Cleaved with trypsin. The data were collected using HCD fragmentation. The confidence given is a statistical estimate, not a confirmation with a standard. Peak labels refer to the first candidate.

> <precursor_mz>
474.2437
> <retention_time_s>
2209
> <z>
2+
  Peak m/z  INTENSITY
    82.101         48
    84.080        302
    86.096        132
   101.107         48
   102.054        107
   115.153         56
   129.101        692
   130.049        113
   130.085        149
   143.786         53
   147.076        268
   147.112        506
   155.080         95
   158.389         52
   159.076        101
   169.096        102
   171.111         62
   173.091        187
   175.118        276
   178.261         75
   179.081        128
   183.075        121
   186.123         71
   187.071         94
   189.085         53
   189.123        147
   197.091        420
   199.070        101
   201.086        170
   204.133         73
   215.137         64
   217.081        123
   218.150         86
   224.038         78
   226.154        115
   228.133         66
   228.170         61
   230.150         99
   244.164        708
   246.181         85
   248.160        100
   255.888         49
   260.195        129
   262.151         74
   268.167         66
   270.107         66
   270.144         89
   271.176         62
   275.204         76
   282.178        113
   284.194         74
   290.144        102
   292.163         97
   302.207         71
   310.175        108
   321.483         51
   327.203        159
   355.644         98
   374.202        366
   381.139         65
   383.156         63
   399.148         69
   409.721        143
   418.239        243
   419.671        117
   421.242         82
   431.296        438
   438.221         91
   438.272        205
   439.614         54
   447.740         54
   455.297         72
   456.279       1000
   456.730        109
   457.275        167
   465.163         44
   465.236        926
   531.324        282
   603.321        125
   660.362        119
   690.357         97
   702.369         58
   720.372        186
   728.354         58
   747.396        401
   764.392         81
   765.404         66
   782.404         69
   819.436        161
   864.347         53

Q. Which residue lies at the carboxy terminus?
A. The residue is arginine (R).

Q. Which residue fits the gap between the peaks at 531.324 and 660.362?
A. The difference is 129.038, which corresponds to glutamate (E), residue mass 129.043.

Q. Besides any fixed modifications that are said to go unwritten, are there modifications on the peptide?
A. None to report.

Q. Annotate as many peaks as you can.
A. y1 = 175.118; y2 = 290.144; y3 = 418.239; y4 = 531.324; y5 = 660.362; y6 = 747.396; y6^2+ = 374.202; y7^2+ = 409.721; b2 = 201.086; b2-H2O = 183.075; b3-H2O = 270.107; b4-H2O = 399.148; a1 = 102.054; a2 = 173.091; prec-H2O^2+ = 465.236; K-NH3 immonium = 84.080; L/I immonium = 86.096; K immonium = 101.107

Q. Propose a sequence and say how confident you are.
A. EASELKDR
Est. probability: 0.99
Competing matches: none found